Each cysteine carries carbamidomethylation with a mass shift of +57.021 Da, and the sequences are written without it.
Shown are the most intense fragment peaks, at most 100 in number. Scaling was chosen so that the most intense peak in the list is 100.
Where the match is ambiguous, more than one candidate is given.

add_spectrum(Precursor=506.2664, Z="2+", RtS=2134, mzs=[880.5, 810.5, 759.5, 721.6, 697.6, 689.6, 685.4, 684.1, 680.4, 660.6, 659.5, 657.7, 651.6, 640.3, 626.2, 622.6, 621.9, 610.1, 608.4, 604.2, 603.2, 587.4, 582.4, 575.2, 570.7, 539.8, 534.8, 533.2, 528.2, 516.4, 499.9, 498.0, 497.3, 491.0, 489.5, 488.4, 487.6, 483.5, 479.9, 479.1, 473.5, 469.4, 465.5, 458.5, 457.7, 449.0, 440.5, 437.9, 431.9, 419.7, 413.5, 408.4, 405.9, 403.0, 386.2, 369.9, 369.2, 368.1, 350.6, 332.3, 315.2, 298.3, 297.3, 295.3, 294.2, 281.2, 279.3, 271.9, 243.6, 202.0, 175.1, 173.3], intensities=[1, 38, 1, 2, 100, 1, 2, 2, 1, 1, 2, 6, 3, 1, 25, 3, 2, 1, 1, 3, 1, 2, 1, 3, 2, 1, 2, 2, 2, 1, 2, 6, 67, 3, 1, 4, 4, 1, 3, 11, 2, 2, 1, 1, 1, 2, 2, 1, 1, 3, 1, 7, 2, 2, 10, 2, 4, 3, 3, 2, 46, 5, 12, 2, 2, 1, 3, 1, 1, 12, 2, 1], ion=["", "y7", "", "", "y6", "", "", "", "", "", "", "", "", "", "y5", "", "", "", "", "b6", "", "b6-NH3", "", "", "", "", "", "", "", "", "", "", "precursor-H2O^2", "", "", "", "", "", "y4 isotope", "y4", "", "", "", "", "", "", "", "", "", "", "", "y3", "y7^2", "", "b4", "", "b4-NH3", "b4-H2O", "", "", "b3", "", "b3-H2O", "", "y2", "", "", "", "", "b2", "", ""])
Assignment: NSIAFANFK - 0.99
PTMs: none | Monoisotopic mass: 1010.5185 Da | Residues the ladder does not order: N1-S2, F8-K9

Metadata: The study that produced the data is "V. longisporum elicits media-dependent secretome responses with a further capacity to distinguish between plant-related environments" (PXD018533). Derived from Verticillium longisporum. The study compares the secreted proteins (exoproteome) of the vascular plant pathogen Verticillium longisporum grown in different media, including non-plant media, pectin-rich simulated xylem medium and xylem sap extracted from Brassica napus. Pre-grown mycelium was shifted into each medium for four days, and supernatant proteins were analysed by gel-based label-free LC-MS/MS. Recorded for this sample: strain: Vl43; material: culture supernatant (exoproteome); medium: simulated xylem medium; time: 4 days in test medium after 4 days pre-culture. Peptides were generated by digestion with trypsin. Which instrument and fragmentation? LTQ Orbitrap Velos and CID. Fragments were measured at unit resolution, so match them within 0.5 m/z.